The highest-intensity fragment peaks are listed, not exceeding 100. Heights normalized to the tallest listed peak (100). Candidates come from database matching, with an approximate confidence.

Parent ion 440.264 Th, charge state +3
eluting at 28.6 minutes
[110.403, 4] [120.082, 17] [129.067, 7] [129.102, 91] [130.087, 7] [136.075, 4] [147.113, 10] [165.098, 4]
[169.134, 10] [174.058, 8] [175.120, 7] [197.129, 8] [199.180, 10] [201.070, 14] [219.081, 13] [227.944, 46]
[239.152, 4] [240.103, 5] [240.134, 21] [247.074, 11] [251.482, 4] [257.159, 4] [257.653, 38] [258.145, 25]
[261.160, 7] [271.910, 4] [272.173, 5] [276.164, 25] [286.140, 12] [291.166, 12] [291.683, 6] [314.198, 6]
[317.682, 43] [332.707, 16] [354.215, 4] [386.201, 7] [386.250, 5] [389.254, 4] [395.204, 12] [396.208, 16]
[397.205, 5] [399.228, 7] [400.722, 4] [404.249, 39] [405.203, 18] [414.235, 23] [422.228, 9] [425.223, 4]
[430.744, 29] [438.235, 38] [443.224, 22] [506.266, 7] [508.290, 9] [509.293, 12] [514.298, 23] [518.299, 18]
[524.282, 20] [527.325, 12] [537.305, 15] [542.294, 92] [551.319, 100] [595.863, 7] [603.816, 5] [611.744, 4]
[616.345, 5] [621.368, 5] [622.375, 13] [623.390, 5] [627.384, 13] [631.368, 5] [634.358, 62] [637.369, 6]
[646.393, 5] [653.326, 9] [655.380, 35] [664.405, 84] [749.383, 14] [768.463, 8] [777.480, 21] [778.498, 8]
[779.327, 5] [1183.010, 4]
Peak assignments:
120.082	immonium F
129.067	b2
129.102	y1-H2O
130.087	y1-NH3
147.113	y1
239.152	b3-H2O
240.134	b3-NH3
257.159	b3
258.145	y2-H2O
261.160	internal LF
276.164	y4²⁺
286.140	internal EGV
332.707	y5²⁺
386.201	b4
389.254	y6²⁺
399.228	internal EGVI
404.249	y3
414.235	internal KEGV
425.223	b5-H2O
443.224	b5
514.298	a6
518.299	internal LFKE
524.282	b6-H2O
542.294	b6
551.319	y4
595.863	y10²⁺
622.375	y11-H2O²⁺
627.384	a7
631.368	y11²⁺
637.369	b7-H2O
646.393	y5-H2O
655.380	b7
664.405	y5
768.463	b8
777.480	y6
Proposed sequence: GAKEGVILFKEK
Est. probability: 99%
Calculated monoisotopic mass: 1317.7656 Da | Cleavages seen: 10 of 11 | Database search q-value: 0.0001 | Neutral mass: 1317.770 Da
Probably co-isolated: MDPVFSGK/2 at m/z 440.72, with b2 247.074, y3 291.166, y4 438.235, y5 537.305, y6 634.358, y7 749.383

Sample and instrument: Organisms in this study: Mus musculus and Heterocephalus glaber. The study asks how naked mole-rat hearts handle glycogen under anoxia and whether amylase protein is present in naked mole-rat and mouse organs. Heart, liver and brain homogenates from both species were separated by SDS-PAGE, and bands in the expected amylase size ranges were excised and analysed by proteomics to verify amylase. Sample details: extract: in-gel tryptic digest. Proteolytic enzyme: trypsin. Spectra were recorded on Orbitrap Exploris 480 using HCD fragmentation.